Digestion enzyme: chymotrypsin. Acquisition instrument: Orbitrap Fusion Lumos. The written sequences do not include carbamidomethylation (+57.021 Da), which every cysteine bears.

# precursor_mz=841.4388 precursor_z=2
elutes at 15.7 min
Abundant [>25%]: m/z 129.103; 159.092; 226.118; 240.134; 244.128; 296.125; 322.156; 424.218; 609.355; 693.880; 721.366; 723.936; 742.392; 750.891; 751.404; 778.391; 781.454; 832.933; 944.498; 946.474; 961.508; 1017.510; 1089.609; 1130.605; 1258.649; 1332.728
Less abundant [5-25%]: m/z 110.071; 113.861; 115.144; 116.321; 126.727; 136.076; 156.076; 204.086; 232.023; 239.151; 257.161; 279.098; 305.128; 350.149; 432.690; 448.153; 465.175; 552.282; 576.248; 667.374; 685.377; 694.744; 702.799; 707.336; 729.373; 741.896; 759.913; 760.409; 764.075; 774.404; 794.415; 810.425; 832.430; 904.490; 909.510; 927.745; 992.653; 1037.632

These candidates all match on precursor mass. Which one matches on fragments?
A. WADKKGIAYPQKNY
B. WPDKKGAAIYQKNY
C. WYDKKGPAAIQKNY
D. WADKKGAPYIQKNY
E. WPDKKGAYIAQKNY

Selected: C, WYDKKGPAAIQKNY.

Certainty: very strong
Ion assignments: Y immonium at 136.076 | W immonium at 159.092 | internal GPA at 226.118 | internal PAA at 240.134 | internal DK at 244.128 | internal QK at 257.161 | y_2-NH3 at 279.098 | y_2 at 296.125 | a_2 at 322.156 | b_2 at 350.149 | y_3 at 424.218 | b_3 at 465.175 | y_4 at 552.282 | b_4-NH3 at 576.248 | y_11^2+ at 609.355 | b_12-NH3^2+ at 685.377 | b_12^2+ at 693.880 | b_5 at 721.366 | b_13-H2O^2+ at 741.896 | b_13-NH3^2+ at 742.392 | b_13^2+ at 750.891 | b_6 at 778.391 | p-H2O^2+ at 832.430 | p-NH3^2+ at 832.933 | y_8 at 904.490 | y_9-NH3 at 944.498 | b_8 at 946.474 | y_9 at 961.508 | b_9 at 1017.510 | y_10 at 1089.609 | b_10 at 1130.605 | b_11 at 1258.649 | y_12 at 1332.728